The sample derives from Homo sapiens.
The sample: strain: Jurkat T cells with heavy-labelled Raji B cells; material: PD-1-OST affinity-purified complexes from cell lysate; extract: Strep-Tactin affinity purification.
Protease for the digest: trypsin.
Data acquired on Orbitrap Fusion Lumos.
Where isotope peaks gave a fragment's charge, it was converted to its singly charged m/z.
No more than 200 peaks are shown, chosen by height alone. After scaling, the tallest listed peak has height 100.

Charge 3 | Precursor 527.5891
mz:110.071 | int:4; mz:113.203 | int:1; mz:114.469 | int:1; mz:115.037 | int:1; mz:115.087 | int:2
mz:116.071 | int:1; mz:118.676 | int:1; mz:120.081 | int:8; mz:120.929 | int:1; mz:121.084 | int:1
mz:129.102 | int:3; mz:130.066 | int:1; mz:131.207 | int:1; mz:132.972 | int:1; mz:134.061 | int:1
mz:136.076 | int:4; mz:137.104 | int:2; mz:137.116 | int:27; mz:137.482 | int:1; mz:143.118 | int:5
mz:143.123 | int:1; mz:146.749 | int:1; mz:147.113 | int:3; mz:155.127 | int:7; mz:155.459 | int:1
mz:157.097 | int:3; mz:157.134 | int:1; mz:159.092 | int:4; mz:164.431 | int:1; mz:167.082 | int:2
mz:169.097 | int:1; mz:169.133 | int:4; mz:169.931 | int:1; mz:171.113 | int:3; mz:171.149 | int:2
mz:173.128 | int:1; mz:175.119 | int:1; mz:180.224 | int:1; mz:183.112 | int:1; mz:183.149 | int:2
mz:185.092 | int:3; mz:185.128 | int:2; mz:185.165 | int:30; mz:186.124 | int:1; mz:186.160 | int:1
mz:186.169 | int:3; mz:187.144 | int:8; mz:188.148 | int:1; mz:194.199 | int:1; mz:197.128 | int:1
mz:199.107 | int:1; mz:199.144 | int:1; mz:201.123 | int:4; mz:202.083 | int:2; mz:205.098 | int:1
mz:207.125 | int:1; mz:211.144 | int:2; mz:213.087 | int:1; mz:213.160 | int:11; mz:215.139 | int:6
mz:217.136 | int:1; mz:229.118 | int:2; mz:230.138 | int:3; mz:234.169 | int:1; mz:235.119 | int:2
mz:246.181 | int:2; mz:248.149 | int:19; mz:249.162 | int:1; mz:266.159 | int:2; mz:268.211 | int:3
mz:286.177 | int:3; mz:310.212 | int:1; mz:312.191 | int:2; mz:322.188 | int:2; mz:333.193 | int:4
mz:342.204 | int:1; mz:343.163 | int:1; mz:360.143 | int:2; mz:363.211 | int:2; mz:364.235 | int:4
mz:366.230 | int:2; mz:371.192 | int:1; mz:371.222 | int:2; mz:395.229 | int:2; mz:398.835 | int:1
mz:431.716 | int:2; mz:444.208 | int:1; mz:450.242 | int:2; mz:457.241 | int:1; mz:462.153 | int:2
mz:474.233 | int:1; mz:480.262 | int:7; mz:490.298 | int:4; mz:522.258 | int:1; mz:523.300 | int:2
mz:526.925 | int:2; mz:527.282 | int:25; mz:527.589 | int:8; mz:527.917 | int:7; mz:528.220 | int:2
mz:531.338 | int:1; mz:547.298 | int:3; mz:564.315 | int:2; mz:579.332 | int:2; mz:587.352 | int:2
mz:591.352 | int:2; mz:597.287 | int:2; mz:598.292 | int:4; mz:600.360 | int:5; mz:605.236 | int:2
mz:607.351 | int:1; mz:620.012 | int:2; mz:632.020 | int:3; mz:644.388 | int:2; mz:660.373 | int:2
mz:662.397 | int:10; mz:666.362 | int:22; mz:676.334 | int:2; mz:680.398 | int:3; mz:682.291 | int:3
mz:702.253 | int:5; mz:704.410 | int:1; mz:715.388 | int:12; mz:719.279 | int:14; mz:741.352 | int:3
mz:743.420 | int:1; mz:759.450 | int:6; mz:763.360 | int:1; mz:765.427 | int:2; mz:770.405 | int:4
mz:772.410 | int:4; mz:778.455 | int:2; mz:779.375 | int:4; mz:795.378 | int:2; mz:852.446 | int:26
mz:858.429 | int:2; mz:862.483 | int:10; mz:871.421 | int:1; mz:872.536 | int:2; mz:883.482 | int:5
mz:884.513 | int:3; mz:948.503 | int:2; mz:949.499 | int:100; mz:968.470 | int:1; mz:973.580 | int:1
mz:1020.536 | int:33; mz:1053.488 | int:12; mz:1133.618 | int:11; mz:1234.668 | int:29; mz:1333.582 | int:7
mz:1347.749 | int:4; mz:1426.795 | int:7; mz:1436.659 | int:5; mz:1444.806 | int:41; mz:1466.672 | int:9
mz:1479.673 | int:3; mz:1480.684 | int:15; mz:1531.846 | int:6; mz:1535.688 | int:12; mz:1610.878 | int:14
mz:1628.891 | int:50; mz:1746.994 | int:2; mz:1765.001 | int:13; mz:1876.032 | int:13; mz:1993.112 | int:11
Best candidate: KDC(cam)SNNPVSVFWK (prob. 0.90)
Modifications: carbamidomethylation on C3
Chemical formula: C70H105N19O21S
Matched intensity: 11%
Measured neutral mass: 1579.745 Da
Order taken from the database: K1-N5
Matched peaks: 666.362: y5; 719.279: b6; 862.483: y7; 527.589: prec³⁺; 120.081: immonium F; 480.262: y3; 702.253: b6-NH3; 333.193: y2; 159.092: immonium W; 129.102: y1-H2O; 147.113: y1; 360.143: b6²⁺; 765.427: y6; 579.332: y4; 605.236: b5; 121.084: immonium F isotope